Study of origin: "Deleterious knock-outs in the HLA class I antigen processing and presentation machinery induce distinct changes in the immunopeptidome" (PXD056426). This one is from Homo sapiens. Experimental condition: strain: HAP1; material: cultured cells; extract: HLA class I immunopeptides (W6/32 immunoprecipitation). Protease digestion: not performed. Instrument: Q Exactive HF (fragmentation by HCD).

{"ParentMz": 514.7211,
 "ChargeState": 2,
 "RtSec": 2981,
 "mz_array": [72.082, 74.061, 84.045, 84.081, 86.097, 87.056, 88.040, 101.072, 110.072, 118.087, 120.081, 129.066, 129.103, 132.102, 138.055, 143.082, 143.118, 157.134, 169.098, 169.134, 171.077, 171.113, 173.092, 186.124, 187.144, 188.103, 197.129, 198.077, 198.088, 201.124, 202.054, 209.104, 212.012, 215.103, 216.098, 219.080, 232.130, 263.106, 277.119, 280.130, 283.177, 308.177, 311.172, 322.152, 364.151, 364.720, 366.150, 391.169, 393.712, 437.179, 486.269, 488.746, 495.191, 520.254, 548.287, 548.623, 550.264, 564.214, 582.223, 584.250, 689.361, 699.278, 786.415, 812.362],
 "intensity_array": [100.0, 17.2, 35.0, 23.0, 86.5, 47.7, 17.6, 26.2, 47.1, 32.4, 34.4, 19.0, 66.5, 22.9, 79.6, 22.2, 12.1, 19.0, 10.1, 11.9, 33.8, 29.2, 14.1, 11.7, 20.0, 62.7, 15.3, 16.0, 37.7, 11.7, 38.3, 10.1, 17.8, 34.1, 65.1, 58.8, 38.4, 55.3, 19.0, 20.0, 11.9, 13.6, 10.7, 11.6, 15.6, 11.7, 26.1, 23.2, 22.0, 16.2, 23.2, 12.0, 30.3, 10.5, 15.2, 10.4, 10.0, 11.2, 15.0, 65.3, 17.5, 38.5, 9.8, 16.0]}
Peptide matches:
1. AM[Oxidation]FESSQNV - high
Mods: oxidation on M2; Elemental formula: C42H65N11O17S; Monoisotopic mass: 1027.4281 Da; Precursor mass error: -0.4 ppm; Explained intensity: 28%; Protein match: Exportin-4 (XPO4, Q9C0E2); Protein positions: 249-257; Neutral mass: 1027.428 Da
Fragment matches: [(72.082, "imm V"), (84.045, "imm E-18"), (87.056, "imm N"), (101.072, "imm Q"), (118.087, "y1"), (120.081, "imm F"), (215.103, "y2-17"), (219.080, "b2"), (232.130, "y2"), (364.151, "int(FES)"), (366.150, "b3"), (495.191, "b4"), (564.214, "b5-18"), (582.223, "b5")]